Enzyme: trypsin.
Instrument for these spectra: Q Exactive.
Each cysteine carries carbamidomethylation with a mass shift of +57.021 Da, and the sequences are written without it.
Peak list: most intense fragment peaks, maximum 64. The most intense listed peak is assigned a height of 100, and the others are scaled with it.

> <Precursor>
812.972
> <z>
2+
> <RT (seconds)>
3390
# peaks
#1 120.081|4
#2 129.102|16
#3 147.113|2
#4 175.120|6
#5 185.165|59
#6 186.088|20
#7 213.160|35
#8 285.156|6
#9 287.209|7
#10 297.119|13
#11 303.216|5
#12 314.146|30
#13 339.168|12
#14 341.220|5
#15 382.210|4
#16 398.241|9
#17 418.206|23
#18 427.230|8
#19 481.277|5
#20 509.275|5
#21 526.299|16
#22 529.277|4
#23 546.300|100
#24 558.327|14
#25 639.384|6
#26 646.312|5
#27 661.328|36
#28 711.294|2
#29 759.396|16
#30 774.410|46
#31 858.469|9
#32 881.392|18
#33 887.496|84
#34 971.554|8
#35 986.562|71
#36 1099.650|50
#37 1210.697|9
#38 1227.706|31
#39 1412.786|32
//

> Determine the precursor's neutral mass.
1623.929 Da, found by subtracting 1.00728 from the m/z and multiplying the difference by 2.

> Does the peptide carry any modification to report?
Nope.

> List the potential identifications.
LVGQQLVLLDGGERK
Chance of being right: 99%
Not ruled out: none found

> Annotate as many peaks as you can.
* 147.113 = y1
* 303.216 = y2
* 546.300 = y5
* 661.328 = y6
* 774.410 = y7
* 887.496 = y8
* 986.562 = y9
* 1099.650 = y10
* 1227.706 = y11
* 1412.786 = y13
* 213.160 = b2
* 398.241 = b4
* 526.299 = b5
* 639.384 = b6
* 129.102 = y1-H2O
* 529.277 = y5-NH3
* 509.275 = b5-NH3
* 185.165 = a2
* 186.088 = internal GQ
* 285.156 = internal VGQ
* 314.146 = internal GQQ
* 341.220 = internal QLV
* 427.230 = internal GQQL